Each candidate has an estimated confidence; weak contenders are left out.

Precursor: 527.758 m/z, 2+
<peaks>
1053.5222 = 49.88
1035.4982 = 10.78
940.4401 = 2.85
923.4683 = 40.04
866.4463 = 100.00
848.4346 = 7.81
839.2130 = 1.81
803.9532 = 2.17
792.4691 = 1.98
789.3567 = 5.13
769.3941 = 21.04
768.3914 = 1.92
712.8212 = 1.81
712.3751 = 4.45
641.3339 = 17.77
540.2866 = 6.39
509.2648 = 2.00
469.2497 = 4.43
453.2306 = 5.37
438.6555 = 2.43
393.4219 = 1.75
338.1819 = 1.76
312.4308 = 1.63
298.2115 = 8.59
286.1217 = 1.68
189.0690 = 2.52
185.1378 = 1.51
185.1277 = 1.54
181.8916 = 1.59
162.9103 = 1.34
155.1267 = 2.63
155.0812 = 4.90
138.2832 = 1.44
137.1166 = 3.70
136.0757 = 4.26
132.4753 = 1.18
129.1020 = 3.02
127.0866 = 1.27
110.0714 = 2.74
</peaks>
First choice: MGPGATAGGAEK(+8) [firm]
Modifications: a heavy SILAC label on K12
Formula: C36[13C]6H71N11[15N]2O16S
Calculated monoisotopic mass: 1053.5004 Da
Intensity explained: 67%
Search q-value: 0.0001
Protein: Ras-related protein Rab-1A (RAB1A, P62820)
Residues: 176-187
Residues whose order the peaks leave open: G8-E11
Explained peaks: 127.0866 [int GP-CO]; 137.1166 [y1-H2O]; 155.0812 [int GP]; 155.1267 [y1]; 189.0690 [b2]; 286.1217 [b3]; 338.1819 [y3-NH3]; 453.2306 [y11-H2O 2+]; 469.2497 [y5]; 540.2866 [y6]; 641.3339 [y7]; 712.3751 [y8]; 769.3941 [y9]; 848.4346 [y10-H2O]; 866.4463 [y10]; 923.4683 [y11]

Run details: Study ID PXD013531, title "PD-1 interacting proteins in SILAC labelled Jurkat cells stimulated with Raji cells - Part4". Derived from Homo sapiens. Conditions of this sample: strain: Jurkat T cells with heavy-labelled Raji B cells; material: PD-1-OST affinity-purified complexes from cell lysate; extract: Strep-Tactin affinity purification. Digestion: trypsin. Instrument for these spectra: Orbitrap Fusion Lumos. Fragment m/z values are singly charged equivalents where a charge could be assigned, and as recorded otherwise.